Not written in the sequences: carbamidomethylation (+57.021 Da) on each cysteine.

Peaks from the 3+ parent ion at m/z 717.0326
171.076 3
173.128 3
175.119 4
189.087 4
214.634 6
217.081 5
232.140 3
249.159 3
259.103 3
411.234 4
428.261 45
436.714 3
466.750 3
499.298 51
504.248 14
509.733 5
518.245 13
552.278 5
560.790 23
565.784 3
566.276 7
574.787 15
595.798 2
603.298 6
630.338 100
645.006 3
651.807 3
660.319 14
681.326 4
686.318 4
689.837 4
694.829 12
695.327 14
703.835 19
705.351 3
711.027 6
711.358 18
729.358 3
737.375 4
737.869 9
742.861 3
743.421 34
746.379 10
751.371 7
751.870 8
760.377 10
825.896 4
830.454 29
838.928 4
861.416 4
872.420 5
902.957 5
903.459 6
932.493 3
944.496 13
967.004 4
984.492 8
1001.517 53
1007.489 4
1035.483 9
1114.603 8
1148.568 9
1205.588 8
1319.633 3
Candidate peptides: {"TDKQRENYLGNSLMAPVGR": "almost certain, 99%"}
Modifications: none
Precursor mass error: +0.6 ppm
Matched intensity: 86%
Protein match: Multiple myeloma tumor-associated protein 2 (MMTAG2, Q9BU76)
Residues: 23-41
Residues whose order the peaks leave open: T1-D2, R5-N7, P16-V17
Explained peaks:
| m/z | ion |
|---|---|
| 630.338 | y6 |
| 1001.517 | y10 |
| 499.298 | y5 |
| 428.261 | y4 |
| 743.421 | y7 |
| 830.454 | y8 |
| 703.835 | b12^2+ |
| 711.358 | precursor-17^3+ |
| 574.787 | b9^2+ |
| 660.319 | b11^2+ |
| 695.327 | b12-17^2+ |
| 518.245 | b8^2+ |
| 944.496 | y9 |
| 694.829 | b12-18^2+ |
| 760.377 | b13^2+ |
| 1035.483 | b8 |
| 1148.568 | b9 |
| 1205.588 | b10 |
| 751.870 | b13-17^2+ |
| 984.492 | y10-17 |
| 1114.603 | y11 |
| 566.276 | b9-17^2+ |
| 751.371 | b13-18^2+ |
| 711.027 | precursor-18^3+ |
| 603.298 | b10^2+ |
| 903.459 | y16^2+ isotope |
| 214.634 | y4^2+ |
| 872.420 | b7 |
| 509.733 | b8-17^2+ |
| 217.081 | b2 |
| 902.957 | y16^2+ |
| 861.416 | b15^2+ |
| 825.896 | b14^2+ |
| 967.004 | y17^2+ |
| 175.119 | y1 |
| 1007.489 | a8 |
| 838.928 | y15^2+ |
| 411.234 | y4-17 |
| 189.087 | a2 |
| 1319.633 | b11 |
| 651.807 | b11-17^2+ |
| 436.714 | b7^2+ |
| 232.140 | y2 |
| 565.784 | b9-18^2+ |
| 259.103 | int GNS |
| 645.006 | y17^3+ |

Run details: Derived from Homo sapiens. The protease here was trypsin. Ion dissociation was performed by HCD.